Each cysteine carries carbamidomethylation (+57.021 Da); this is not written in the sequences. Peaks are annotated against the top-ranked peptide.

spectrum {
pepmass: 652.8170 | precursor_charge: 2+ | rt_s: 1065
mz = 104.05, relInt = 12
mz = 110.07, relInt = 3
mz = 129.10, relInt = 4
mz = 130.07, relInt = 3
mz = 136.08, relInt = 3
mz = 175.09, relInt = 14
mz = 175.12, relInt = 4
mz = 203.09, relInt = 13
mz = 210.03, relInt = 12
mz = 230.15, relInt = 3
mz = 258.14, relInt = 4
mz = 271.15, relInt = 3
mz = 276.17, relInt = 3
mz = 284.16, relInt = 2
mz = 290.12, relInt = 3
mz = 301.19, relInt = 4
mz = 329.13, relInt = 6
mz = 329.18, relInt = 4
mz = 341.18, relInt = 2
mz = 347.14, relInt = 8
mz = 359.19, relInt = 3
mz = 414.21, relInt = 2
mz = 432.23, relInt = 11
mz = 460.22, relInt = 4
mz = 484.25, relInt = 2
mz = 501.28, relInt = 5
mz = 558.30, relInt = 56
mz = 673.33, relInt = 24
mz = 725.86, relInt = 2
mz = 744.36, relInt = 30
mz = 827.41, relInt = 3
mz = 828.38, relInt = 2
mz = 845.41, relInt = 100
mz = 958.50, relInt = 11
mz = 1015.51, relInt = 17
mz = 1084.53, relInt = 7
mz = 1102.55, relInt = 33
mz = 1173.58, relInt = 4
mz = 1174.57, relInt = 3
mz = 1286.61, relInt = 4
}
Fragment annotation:
y1: 175.12
y2: 276.17
y5: 501.28
y6: 558.30
y7: 673.33
y8: 744.36
y9: 845.41
y10: 958.50
y11: 1015.51
y12: 1102.55
y13: 1173.58
b2: 203.09
b3: 290.12
b4: 347.14
b5: 460.22
y5-NH3: 484.25
y9-H2O: 827.41
y9-NH3: 828.38
y12-H2O: 1084.53
b4-H2O: 329.13
a2: 175.09
a5: 432.23
internal SGI: 258.14
internal ASGI: 329.18
internal SGIT: 359.19
immonium M: 104.05
Likeliest peptide: MASGITADGPGATR
Match confidence: 99%
PTMs: none | Chemical formula: C52H89N17O20S | Monoisotopic mass: 1303.6190 Da | Bond coverage: 11 of 13 | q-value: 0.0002 | Source protein: Catalase (ACA1_146430, L8GTK5) | Protein positions: 19-32 | Protein's organism: Acanthamoeba castellanii | Order not shown by the fragments: P10-A12

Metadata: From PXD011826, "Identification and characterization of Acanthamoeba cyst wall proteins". Sample: Acanthamoeba castellanii str. Neff. The sample: strain: Neff; material: purified mature cyst walls. The digestion used trypsin.